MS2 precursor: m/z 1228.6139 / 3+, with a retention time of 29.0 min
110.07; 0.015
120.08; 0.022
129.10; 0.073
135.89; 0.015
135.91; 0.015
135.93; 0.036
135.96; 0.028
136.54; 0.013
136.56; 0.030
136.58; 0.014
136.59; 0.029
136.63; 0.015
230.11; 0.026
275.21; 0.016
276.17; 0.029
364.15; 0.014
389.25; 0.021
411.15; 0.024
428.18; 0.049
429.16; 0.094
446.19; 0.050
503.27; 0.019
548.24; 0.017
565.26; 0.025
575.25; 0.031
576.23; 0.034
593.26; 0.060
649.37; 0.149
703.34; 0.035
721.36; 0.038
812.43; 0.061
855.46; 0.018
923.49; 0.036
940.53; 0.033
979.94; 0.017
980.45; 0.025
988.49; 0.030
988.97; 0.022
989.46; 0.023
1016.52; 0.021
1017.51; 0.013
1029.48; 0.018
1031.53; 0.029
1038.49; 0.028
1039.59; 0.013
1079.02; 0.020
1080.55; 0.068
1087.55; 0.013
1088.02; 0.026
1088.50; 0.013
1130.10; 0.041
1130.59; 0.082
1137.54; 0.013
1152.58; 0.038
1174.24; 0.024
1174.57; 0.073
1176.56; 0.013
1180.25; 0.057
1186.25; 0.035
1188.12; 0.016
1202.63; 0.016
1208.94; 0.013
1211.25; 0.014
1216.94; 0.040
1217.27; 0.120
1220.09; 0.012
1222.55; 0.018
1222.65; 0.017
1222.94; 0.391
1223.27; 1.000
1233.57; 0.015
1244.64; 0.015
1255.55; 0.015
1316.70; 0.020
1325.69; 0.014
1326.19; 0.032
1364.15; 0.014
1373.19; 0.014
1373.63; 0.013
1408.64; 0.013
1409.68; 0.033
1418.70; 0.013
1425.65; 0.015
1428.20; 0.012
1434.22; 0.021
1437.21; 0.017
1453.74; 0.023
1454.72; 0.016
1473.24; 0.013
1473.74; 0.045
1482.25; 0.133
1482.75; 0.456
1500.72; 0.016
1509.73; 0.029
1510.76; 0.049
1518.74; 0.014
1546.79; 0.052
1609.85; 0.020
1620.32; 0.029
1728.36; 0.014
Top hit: QTTDFKPSEYLDNIGEHVVGHNYVKYPYNKK (confident)
Modified residues: none
Elemental formula: C168H247N43O51
Calculated monoisotopic mass: 3682.8056 Da
Precursor mass error: +3.9 ppm
Share of listed intensity explained: 70%
Cleavages seen: 19 of 30
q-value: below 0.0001
From protein: F420-non-reducing hydrogenase subunit alpha (vhuA, Q6LWL5)
Position in protein: 248-278
Organism: Methanococcus maripaludis
Neutral mass: 3682.820 Da
Order not fixed by the main ion series: Q1-T2, T3-D4, P7-E9, Y10-D12, N13-I14, G15-E16, H17-V18, P27-Y28
Assigned peaks: 110.07 immonium H; 120.08 immonium F; 129.10 y1-H2O; 230.11 b2; 275.21 y2; 364.15 int(TDF); 389.25 y3; 428.18 b4-H2O; 429.16 b4-NH3; 446.19 b4; 503.27 int(PYNK); 565.26 a5; 575.25 b5-H2O; 576.23 b5-NH3; 593.26 b5; 649.37 y5; 703.34 b6-H2O; 721.36 b6; 812.43 y6; 923.49 y15^2; 940.53 y7; 979.94 b17-NH3^2; 1016.52 y17^2; 1029.48 b18-NH3^2; 1039.59 y8; 1079.02 b19-NH3^2; 1130.10 y19^2; 1202.63 y9; 1222.94 precursor-NH3^3; 1223.27 precursor-NH3^3 iso1; 1316.70 y10; 1325.69 y22^2; 1326.19 y22^2 iso1; 1364.15 b24-NH3^2; 1408.64 b12-NH3; 1425.65 b12; 1428.20 b25-NH3^2; 1453.74 y11; 1473.24 y25-H2O^2; 1473.74 y25-NH3^2; 1482.25 y25^2; 1482.75 y25^2 iso1; 1509.73 b26-NH3^2; 1510.76 y12; 1609.85 y13

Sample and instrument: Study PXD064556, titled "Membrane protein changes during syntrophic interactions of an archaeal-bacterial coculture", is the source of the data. Species in the dataset: Nitratidesulfovibrio vulgaris str. Hildenborough and Methanococcus maripaludis S2. The sample: treatment: monoculture; material: whole cells; medium: CCMA medium, anaerobic, 37 °C; time: stationary phase. The proteins were cleaved with trypsin. Setup: Orbitrap Exploris 480, HCD.